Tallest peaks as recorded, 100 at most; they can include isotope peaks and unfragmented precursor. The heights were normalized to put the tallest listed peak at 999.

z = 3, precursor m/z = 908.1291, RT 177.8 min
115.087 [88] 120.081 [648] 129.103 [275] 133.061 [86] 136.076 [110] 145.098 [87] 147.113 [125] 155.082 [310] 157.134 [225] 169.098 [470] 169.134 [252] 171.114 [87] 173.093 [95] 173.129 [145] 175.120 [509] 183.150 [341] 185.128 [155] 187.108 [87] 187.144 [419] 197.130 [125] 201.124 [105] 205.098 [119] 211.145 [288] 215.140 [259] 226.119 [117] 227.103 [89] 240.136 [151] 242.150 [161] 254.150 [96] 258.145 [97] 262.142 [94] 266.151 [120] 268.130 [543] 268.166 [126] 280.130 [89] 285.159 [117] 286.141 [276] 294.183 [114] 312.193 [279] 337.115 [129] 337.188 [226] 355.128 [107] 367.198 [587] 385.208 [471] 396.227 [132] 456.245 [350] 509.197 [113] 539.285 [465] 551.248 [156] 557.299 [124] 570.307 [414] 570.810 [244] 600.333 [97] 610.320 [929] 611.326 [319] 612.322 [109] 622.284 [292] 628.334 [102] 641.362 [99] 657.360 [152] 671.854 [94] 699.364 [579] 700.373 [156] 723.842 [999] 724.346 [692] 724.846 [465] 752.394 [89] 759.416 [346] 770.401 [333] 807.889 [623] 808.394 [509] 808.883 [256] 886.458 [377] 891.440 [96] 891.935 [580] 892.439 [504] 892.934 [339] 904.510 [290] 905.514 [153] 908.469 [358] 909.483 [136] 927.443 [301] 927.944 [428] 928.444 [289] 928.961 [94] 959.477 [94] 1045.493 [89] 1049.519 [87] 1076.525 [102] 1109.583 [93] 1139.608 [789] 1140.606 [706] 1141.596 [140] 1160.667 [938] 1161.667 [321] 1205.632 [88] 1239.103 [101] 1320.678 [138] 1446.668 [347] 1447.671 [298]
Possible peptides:
- (+42.01)-AATVATAAAVAPAPAPGTDSASSVHWFR, 0.99
Mods: acetylation on the N-terminus
Calculated mass: 2721.3511 Da
Organism: Homo sapiens
Measured neutral mass: 2721.365 Da
Order not fixed by the main ion series: A1-T3, P12-A13, P16-D19, S20-F27
What each peak is: 723.842 y13++, 610.320 b7-H2O+, 724.346 y13++ 13C, 120.081 F immonium, 807.889 y15++, 367.198 b4-H2O+, 891.935 y17++, 699.364 b8+, 268.130 b3-H2O+, 808.394 y15++ 13C, 175.120 y1+, 892.439 y17++ 13C, 385.208 b4+, 169.098 int(AP), 539.285 b6-H2O+, 724.846 y13++ 13C2, 927.944 y18++ 13C, 456.245 b5+, 1446.668 y13+, 892.934 y17++ 13C2, 770.401 b9+, 611.326 b7-H2O+ 13C, 155.082 int(PG), 927.443 y18++, 1447.671 y13+ 13C, 928.444 y18++ 13C2, 286.141 b3+, 337.188 int(APAP), 242.150 int(AAV), 700.373 b8+ 13C, 240.136 int(APA), 173.129 int(TV-CO), 268.166 int(VAP), 557.299 b6+, 266.151 int(PAP), 226.119 int(APG), 201.124 int(TV), 1076.525 y9+, 628.334 b7+, 600.333 a7+, 258.145 a3+, 173.093 int(AT), 752.394 b9-H2O+, 1205.632 b14+, 171.114 int(VA), 145.098 int(AT-CO), 187.108 int(SV)

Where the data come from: The sample was sourced from Homo sapiens. Recorded for this sample: method: Q Exactive, LC-MS/MS. Digest: trypsin. Precursors were fragmented using HCD.